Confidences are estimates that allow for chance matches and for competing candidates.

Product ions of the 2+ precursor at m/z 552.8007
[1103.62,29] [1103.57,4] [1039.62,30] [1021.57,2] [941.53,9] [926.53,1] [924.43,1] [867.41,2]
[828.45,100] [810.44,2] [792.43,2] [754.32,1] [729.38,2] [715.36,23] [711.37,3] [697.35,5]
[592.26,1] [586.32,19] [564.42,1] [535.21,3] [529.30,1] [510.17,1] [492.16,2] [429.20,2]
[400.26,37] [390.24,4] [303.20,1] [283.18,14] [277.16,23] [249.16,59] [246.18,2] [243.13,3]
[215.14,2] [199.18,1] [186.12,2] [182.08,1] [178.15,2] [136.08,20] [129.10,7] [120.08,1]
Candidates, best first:
1. YILEGEPGKV: 99%
Mods: none | Molecular formula: C51H81N11O16 | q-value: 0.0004 | Protein: Signal recognition particle subunit SRP68 (SRP68, Q9UHB9) | Protein positions: 364-373 | Order not shown by the fragments: K9-V10
Peak assignments:
828.45  y(8)
249.16  a(2)
400.26  y(4)
277.16  b(2)
715.36  y(7)
136.08  imm. Y
586.32  y(6)
283.18  PGK internal
941.53  y(9)
697.35  y(7)-H2O
390.24  b(3)
243.13  LE internal
246.18  y(2)
215.14  LE-CO internal
429.20  LEGE internal
810.44  y(8)-H2O
186.12  GK internal
529.30  y(5)
303.20  y(3)

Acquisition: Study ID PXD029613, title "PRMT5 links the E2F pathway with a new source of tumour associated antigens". Sample origin: Homo sapiens. The sample: strain: HCT116; material: colon cancer cells. No protease step here; the peptides were measured undigested. Acquisition was done on Orbitrap Fusion Lumos.